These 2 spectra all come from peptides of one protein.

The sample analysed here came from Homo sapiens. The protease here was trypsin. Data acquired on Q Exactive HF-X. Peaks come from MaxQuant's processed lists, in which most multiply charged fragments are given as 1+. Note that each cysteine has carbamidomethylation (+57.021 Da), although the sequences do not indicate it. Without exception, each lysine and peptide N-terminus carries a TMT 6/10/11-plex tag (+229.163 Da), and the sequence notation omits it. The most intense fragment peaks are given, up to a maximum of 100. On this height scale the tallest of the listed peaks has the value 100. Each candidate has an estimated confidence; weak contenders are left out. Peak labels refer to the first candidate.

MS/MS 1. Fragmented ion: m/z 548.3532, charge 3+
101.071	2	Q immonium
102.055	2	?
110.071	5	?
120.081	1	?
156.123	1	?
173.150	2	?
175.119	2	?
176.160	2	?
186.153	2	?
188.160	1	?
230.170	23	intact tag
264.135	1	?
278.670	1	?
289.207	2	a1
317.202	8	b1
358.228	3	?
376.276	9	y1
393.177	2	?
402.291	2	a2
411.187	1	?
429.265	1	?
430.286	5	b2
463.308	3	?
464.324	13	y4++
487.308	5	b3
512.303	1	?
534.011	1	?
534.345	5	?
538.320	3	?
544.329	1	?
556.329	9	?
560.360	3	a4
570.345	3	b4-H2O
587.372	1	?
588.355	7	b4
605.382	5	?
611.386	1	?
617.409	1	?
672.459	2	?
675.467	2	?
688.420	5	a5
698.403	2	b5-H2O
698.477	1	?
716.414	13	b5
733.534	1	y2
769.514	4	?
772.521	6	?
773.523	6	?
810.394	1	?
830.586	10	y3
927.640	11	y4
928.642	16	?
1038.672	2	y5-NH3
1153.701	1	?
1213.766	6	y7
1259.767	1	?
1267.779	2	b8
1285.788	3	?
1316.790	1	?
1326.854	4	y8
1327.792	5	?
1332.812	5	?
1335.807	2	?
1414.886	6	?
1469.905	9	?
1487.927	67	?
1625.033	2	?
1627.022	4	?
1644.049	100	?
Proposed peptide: SLGTQPPKK
Confidence in the match: secure

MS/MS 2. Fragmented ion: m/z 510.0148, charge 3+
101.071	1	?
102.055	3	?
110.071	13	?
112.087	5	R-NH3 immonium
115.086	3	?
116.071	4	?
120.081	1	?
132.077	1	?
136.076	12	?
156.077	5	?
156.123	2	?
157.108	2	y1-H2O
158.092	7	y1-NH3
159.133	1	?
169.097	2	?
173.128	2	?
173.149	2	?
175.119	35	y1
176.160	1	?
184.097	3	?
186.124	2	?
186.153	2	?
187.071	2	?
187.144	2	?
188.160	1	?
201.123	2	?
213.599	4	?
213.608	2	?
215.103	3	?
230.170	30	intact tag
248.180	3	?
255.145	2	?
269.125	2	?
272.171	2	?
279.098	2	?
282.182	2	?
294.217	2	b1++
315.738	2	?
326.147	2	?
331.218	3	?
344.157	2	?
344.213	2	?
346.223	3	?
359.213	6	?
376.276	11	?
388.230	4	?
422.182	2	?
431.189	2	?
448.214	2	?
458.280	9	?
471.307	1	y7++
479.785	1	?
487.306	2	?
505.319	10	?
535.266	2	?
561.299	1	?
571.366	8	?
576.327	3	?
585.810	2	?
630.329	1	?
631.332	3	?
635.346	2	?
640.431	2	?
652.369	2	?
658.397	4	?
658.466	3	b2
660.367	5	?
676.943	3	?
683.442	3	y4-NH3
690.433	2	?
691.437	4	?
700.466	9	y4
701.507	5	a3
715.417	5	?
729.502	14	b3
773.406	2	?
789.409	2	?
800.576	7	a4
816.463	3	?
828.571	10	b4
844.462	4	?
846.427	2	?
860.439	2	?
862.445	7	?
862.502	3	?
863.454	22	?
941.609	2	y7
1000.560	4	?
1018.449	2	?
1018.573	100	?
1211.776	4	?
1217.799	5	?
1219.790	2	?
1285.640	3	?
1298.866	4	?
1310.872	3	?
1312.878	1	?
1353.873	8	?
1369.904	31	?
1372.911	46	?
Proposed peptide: KAAVPAKR
Confidence in the match: probable

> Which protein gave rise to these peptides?
Nucleolar and coiled-body phosphoprotein 1 (NOLC1, Q14978).

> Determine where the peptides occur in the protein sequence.
KAAVPAKR (104-111), SLGTQPPKK (303-311).

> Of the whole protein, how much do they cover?
They cover 17 of 699 residues (2%).